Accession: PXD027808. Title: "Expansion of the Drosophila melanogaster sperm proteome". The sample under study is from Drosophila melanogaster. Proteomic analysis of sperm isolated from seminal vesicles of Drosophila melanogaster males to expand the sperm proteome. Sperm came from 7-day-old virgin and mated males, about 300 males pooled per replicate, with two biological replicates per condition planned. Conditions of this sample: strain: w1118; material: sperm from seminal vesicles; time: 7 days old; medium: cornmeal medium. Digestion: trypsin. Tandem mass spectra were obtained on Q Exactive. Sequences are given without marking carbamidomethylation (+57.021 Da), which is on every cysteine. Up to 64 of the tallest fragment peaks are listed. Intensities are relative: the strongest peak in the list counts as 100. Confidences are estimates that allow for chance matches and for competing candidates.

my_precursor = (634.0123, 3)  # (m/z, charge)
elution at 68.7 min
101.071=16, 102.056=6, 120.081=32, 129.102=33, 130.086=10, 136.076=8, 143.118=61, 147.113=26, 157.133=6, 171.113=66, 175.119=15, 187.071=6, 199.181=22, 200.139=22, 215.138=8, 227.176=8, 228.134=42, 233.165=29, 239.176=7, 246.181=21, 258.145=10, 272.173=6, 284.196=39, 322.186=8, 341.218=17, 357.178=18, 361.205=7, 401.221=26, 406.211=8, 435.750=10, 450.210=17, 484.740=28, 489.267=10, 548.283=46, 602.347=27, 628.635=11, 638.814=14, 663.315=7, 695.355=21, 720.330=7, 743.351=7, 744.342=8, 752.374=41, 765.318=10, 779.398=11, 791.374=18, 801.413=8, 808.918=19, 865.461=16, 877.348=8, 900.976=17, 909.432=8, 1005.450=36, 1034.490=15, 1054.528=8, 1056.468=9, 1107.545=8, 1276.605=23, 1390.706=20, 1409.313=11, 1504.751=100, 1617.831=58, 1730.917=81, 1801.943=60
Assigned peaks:
101.071 immonium Q
102.056 immonium E
129.102 y1-H2O
130.086 y1-NH3
143.118 a2
147.113 y1
171.113 b2
258.145 y2-NH3
284.196 b3
341.218 int(LLN)
357.178 int(NIE)
406.211 y3
638.814 y11++
695.355 y12++
720.330 y6
752.374 y13++
791.374 y7
808.918 y14++
865.461 y15++
900.976 y16++
1034.490 y9
1276.605 y11
Match: VALLNIELDKANAEMQK, 99%
Mods: none
Chemical formula: C82H142N22O27S
Calculated monoisotopic mass: 1899.0135 Da
Precursor error: +0.8 ppm
Bonds covered: 11 of 16
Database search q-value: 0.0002
Source protein: Dynein heavy chain at 62B (Dhc62B, Q7KVA7)
Species: Drosophila melanogaster
Order not fixed by the main ion series: E7-L8, D9-K10, N12-E14, M15-Q16